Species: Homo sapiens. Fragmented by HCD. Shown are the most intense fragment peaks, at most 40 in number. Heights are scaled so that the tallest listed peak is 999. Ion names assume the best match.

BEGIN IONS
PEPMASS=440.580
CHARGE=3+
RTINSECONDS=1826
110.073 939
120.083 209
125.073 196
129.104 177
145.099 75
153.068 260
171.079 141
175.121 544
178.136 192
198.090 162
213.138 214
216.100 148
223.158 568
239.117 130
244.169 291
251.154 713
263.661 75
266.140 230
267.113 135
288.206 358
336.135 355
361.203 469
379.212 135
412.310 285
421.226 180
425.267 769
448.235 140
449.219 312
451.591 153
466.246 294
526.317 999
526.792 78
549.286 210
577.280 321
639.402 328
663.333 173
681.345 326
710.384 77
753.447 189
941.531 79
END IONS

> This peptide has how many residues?
11 residues in total.

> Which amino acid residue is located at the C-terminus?
Arginine, symbol R.

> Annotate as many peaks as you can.
ion	m/z
y1 +R	175.121
y2 +L	288.206
y3 +H	425.267
y3(2+)	213.138
y4 +T	526.317
y4(2+)	263.661
y5 +L	639.402
y6 +N	753.447
y8 +ST	941.531
b2 +HL	251.154
b3 +Q	379.212
b4 +S	466.246
b6 +TN	681.345
y9-NH3(2+)	526.792
b3-H2O	361.203
b4-NH3	449.219
b5-H2O	549.286
b6-H2O	663.333
a2	223.158
internal QS-H2O	198.090
internal QS	216.100
internal TH	239.117
H immonium	110.073

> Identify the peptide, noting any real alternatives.
HLQSTNLTHLR
How sure: high
Other candidates: nothing close

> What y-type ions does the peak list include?
y1, y2, y3, y4, y5, y6 and y8.

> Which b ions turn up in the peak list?
b2, b3, b4 and b6.

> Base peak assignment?
m/z 526.317 is labelled y4, which refers to the last 4 residues (THLR), charge 1+.

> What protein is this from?
UPF0415 protein C7orf25 (C7orf25, Q9BPX7), residues 63 to 73.